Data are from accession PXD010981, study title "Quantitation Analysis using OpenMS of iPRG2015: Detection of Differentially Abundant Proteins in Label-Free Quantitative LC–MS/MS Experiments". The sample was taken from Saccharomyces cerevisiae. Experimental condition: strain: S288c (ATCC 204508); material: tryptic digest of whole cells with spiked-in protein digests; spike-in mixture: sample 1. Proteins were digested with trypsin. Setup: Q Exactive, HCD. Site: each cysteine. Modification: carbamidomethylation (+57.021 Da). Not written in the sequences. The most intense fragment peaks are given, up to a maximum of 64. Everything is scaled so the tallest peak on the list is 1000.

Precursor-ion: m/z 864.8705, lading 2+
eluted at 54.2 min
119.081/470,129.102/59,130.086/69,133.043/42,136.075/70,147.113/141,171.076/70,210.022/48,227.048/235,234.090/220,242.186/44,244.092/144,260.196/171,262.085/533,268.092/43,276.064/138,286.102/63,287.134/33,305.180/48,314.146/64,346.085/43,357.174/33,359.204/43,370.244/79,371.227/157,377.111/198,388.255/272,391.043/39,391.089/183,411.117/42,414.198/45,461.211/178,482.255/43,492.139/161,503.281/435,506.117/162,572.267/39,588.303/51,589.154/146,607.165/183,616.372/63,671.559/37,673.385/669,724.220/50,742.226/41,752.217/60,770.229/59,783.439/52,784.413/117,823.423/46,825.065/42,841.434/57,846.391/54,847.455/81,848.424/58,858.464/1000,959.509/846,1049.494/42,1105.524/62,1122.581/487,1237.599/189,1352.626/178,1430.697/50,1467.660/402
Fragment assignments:
- 147.113: y1
- 260.196: y2
- 388.255: y3
- 503.281: y4
- 616.372: y5
- 673.385: y6
- 858.464: y8
- 959.509: y9
- 1122.581: y10
- 1237.599: y11
- 1352.626: y12
- 1467.660: y13
- 262.085: b2
- 377.111: b3
- 492.139: b4
- 607.165: b5
- 770.229: b6
- 129.102: y1-H2O
- 130.086: y1-NH3
- 242.186: y2-H2O
- 370.244: y3-H2O
- 371.227: y3-NH3
- 783.439: y7-H2O
- 784.413: y7-NH3
- 841.434: y8-NH3
- 589.154: b5-H2O
- 752.217: b6-H2O
- 234.090: a2
- 244.092: int(DQ)
- 276.064: int(CD)
- 287.134: int(TGQ)
- 346.085: int(DDD)
- 357.174: int(IDQ)
- 391.089: int(CDD)
- 414.198: int(QGID)
- 506.117: int(CDDD)
- 133.043: Imm-C(cam)
- 136.075: Imm-Y
Call: TCDDDYTGQGIDQLK - very high
Mods: only the fixed ones
Chemical formula: C70H109N19O30S
Calculated mass: 1727.7308 Da
Mass error: -2.5 ppm
Matched intensity: 80%
Bonds covered: 12 of 14
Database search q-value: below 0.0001
Measured neutral mass: 1727.726 Da